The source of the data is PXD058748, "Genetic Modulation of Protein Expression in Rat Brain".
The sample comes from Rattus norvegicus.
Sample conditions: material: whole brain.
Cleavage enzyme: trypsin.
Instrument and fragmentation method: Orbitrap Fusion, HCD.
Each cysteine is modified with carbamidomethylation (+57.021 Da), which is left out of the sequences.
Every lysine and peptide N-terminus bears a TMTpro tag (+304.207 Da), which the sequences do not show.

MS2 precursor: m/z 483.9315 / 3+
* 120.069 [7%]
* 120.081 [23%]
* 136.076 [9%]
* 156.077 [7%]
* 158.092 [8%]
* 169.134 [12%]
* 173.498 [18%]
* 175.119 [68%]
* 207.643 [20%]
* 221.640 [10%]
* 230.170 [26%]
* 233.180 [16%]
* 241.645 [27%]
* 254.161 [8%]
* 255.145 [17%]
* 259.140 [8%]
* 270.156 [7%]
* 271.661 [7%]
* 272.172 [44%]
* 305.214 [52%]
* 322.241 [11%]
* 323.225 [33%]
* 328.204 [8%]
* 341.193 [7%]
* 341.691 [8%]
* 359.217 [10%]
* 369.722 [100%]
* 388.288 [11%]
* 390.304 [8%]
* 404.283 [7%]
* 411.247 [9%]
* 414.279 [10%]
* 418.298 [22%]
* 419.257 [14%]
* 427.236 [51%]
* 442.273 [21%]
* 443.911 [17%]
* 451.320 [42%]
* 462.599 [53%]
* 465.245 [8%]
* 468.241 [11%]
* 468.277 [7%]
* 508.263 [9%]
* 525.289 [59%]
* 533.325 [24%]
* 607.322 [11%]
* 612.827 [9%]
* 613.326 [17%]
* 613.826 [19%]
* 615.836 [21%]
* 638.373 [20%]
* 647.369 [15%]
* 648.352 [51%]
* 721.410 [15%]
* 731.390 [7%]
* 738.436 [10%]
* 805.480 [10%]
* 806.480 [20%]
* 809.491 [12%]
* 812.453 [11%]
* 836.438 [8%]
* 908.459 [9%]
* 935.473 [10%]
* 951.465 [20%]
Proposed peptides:
1. LDDM[+15.9949]INRPR [almost certain]
Error: -0.3 ppm | Cleavages seen: 7 of 8 | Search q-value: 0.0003 | From protein: ubiquitinyl hydrolase 1 (Usp9x, A0A0G2K2C7) | Residues: 75-83 | Protein's organism: Rattus norvegicus
Annotated peaks:
* 120.069 [7%] [none]
* 120.081 [23%] [none]
* 136.076 [9%] [none]
* 156.077 [7%] [none]
* 158.092 [8%] [y1-NH3]
* 169.134 [12%] [none]
* 173.498 [18%] [none]
* 175.119 [68%] [y1]
* 207.643 [20%] [none]
* 221.640 [10%] [none]
* 230.170 [26%] [none]
* 233.180 [16%] [none]
* 241.645 [27%] [none]
* 254.161 [8%] [y2-H2O]
* 255.145 [17%] [y2-NH3]
* 259.140 [8%] [none]
* 270.156 [7%] [none]
* 271.661 [7%] [y4(2+)]
* 272.172 [44%] [y2]
* 305.214 [52%] [cleaved tag]
* 322.241 [11%] [none]
* 323.225 [33%] [none]
* 328.204 [8%] [y5(2+)]
* 341.193 [7%] [none]
* 341.691 [8%] [none]
* 359.217 [10%] [none]
* 369.722 [100%] [none]
* 388.288 [11%] [none]
* 390.304 [8%] [a1]
* 404.283 [7%] [none]
* 411.247 [9%] [y3-NH3]
* 414.279 [10%] [none]
* 418.298 [22%] [b1]
* 419.257 [14%] [none]
* 427.236 [51%] [none]
* 442.273 [21%] [none]
* 443.911 [17%] [none]
* 451.320 [42%] [none]
* 462.599 [53%] [precursor-CH4SO(3+)]
* 465.245 [8%] [none]
* 468.241 [11%] [none]
* 468.277 [7%] [none]
* 508.263 [9%] [none]
* 525.289 [59%] [y4-NH3]
* 533.325 [24%] [b2]
* 607.322 [11%] [none]
* 612.827 [9%] [none]
* 613.326 [17%] [none]
* 613.826 [19%] [none]
* 615.836 [21%] [none]
* 638.373 [20%] [y5-NH3]
* 647.369 [15%] [none]
* 648.352 [51%] [b3]
* 721.410 [15%] [none]
* 731.390 [7%] [b4-CH4SO]
* 738.436 [10%] [y6-CH4SO]
* 805.480 [10%] [none]
* 806.480 [20%] [none]
* 809.491 [12%] [none]
* 812.453 [11%] [none]
* 836.438 [8%] [none]
* 908.459 [9%] [none]
* 935.473 [10%] [none]
* 951.465 [20%] [none]